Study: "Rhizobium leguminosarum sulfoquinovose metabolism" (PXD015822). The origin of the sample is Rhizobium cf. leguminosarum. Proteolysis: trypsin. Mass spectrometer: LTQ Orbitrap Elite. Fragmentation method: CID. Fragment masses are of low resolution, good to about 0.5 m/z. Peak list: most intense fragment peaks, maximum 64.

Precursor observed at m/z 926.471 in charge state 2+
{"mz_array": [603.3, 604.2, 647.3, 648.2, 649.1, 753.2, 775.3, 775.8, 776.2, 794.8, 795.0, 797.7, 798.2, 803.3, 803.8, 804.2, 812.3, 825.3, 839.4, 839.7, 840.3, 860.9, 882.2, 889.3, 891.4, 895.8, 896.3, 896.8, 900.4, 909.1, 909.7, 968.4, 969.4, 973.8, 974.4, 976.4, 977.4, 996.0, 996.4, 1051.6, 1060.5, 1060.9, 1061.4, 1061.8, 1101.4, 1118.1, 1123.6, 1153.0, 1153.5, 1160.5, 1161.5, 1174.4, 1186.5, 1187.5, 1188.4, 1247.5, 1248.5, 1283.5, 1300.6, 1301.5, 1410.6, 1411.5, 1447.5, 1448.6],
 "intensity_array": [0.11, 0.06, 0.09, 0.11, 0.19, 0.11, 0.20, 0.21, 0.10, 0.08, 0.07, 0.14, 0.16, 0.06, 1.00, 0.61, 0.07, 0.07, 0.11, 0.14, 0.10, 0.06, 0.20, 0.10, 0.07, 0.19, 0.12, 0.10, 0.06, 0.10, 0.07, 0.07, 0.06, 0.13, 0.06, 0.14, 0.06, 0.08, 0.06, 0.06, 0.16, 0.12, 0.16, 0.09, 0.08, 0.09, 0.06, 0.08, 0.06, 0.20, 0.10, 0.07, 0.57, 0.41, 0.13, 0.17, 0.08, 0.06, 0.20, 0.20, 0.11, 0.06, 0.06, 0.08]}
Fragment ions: y5 at 647.3; y6 at 775.3; y7 at 889.3; y8 at 976.4; y10 at 1186.5; y11 at 1300.6; y11-17 at 1283.5; b6-18 at 648.2; b10-17 at 1060.5; y8 isotope at 977.4; y10 isotope at 1187.5; y11 isotope at 1301.5
Suggested sequence: TGVFFNPLSNQWNLSK
Assignment confidence: very strong
Also possible: none found
Theoretical neutral mass: 1850.9315 Da | Share of listed intensity explained: 26%